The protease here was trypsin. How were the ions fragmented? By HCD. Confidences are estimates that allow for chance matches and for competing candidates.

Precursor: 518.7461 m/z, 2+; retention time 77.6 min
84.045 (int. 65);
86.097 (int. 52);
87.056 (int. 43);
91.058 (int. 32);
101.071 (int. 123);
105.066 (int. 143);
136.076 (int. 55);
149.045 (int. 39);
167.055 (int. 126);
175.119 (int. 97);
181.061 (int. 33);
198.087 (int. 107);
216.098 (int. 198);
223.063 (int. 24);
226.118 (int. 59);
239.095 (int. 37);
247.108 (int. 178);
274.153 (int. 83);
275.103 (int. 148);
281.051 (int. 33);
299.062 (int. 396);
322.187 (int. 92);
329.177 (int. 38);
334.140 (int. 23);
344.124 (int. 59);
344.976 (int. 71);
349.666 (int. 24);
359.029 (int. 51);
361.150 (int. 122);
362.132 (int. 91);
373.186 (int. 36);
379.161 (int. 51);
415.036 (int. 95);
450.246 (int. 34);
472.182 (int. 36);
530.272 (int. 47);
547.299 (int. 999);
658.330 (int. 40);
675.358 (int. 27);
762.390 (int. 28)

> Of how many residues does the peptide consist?
A total of 8 residues.

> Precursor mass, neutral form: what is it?
It is 1035.478 Da, since (m/z − 1.00728) × 2 gives that value.

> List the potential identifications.
  [-17.0265]-QYSQPQFR (0.99)

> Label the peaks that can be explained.
ion	m/z
y1 +R	175.119
y2 +F	322.187
y3 +Q	450.246
y4 +P	547.299
y4^2+	274.153
y5 +Q	675.358
y6 +S	762.390
b2 +[-17.0265]-QY	275.103
b3 +S	362.132
y4-17	530.272
y5-17	658.330
y6-17^2+	373.186
b3-18	344.124
b4-18	472.182
a1	84.045
a2	247.108
a3	334.140
internal-SQ-18	198.087
internal-SQ	216.098
internal-QP	226.118
internal-YSQ-18	361.150
internal-YSQ	379.161
immonium Q	101.071
immonium Y	136.076

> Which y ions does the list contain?
y1, y2, y3, y4, y5 and y6.

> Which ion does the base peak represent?
m/z 547.299 represents y4, namely the last 4 residues (PQFR), charge 1+.

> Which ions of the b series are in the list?
b2 and b3.

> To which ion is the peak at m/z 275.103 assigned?
The peak at m/z 275.103 is assigned to b2, which represents the first 2 residues (QY), charge 1+.